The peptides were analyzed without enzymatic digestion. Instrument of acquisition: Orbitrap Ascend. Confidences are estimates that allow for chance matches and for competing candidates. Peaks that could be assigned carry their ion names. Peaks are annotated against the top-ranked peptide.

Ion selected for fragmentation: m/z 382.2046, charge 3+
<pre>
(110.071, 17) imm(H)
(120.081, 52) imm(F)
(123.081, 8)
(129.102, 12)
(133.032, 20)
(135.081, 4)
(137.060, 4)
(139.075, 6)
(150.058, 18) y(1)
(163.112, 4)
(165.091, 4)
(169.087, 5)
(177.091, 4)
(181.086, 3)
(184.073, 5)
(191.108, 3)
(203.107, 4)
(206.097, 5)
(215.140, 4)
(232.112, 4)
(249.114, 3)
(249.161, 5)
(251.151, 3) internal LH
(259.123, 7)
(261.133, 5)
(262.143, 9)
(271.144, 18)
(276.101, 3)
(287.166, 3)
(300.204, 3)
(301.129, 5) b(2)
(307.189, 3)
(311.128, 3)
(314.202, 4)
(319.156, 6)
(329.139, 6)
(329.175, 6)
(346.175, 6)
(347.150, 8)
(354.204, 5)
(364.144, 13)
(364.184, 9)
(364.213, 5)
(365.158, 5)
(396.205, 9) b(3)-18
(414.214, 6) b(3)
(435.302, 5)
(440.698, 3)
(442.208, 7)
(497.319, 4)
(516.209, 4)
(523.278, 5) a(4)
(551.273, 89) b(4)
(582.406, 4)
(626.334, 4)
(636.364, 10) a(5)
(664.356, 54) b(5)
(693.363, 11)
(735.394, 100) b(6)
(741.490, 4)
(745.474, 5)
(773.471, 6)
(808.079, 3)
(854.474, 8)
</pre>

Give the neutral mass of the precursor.
Using (m/z − 1.00728) × 3, the mass is 1143.592 Da.

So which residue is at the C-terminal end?
Methionine, i.e. M.

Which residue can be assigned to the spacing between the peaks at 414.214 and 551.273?
Spacing 137.059 -> histidine (H), residue mass 137.059.

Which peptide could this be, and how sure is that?
HYLHLAFLM (confidence 0.99)

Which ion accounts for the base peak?
The identity of the m/z 735.394 peak is b(6): the first 6 residues (HYLHLA), charge 1+.

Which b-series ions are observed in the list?
b2, b3, b4, b5 and b6.

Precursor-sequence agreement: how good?
Error in ppm: +1.8 (calculated m/z 382.2039).

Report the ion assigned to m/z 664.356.
The peak at m/z 664.356 comes from b(5), that is, the first 5 residues (HYLHL), charge 1+.